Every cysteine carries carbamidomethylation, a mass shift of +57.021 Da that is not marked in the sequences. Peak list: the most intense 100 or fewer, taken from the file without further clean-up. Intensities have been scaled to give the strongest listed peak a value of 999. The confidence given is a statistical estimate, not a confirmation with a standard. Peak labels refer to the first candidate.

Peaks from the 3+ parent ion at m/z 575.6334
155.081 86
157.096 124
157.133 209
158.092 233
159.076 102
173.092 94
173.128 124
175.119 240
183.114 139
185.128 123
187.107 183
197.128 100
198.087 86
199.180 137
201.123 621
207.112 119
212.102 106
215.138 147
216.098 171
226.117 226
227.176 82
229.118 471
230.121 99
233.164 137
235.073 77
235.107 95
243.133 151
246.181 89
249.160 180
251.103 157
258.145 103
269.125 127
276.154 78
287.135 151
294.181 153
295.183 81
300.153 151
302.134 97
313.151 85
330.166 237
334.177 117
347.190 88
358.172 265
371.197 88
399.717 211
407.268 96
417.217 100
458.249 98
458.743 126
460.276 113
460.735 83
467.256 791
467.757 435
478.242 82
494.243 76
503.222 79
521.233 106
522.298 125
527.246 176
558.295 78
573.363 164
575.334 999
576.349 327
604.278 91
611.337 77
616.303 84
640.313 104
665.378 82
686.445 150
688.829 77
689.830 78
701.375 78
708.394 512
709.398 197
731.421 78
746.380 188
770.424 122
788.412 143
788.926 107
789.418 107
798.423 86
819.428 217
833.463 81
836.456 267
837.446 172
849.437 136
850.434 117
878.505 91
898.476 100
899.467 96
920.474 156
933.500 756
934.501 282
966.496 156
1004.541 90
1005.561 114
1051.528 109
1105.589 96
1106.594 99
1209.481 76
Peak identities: 294.18 (y2), 407.27 (y3), 522.30 (y4), 708.39 (y6), 836.46 (y7), 933.50 (y8), 467.26 (y8++), 1004.54 (y9), 1105.59 (y10), 159.08 (b2), 287.14 (b3), 358.17 (b4), 521.23 (b5), 819.43 (y7-NH3), 458.25 (y8-H2O++), 458.74 (y8-NH3++), 269.13 (b3-H2O), 503.22 (b5-H2O), 302.13 (int(SVD)), 313.15 (int(PQS)), 334.18 (int(AYV)), 527.25 (int(PQSVD)), 467.76 (y8++ M+1), 709.40 (y6 M+1), 934.50 (y8 M+1), 1106.59 (y10 M+1)
Candidate: ASQAYVTAPQSVDLFK, confident, 99%
Modified residues: none | Molecular formula: C78H121N19O25 | Calculated mass: 1723.8781 Da | Precursor error: +0.2 ppm | Share of listed intensity explained: 34% | Cleavages seen: 12 of 15 | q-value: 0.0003 | Protein match: NADH dehydrogenase I chain G (nuoG, O66748) | Position in protein: 335-350 | Taxon: Aquifex aeolicus | Neutral mass: 1723.878 Da

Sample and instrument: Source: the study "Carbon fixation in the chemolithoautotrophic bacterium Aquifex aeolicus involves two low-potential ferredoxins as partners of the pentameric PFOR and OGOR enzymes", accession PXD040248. Species sampled: Aquifex aeolicus. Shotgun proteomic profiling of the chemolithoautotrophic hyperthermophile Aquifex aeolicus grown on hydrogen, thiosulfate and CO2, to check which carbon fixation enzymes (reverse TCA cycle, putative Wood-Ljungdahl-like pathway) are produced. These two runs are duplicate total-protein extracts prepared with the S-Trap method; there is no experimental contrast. Recorded for this sample: strain: VF5; material: cells; medium: SME mineral medium with thiosulfate under H2/CO2; time: late exponential phase; extract: total protein extract (5% SDS), S-Trap digestion. Digestion protease: trypsin. Spectra were recorded on Q Exactive using HCD fragmentation.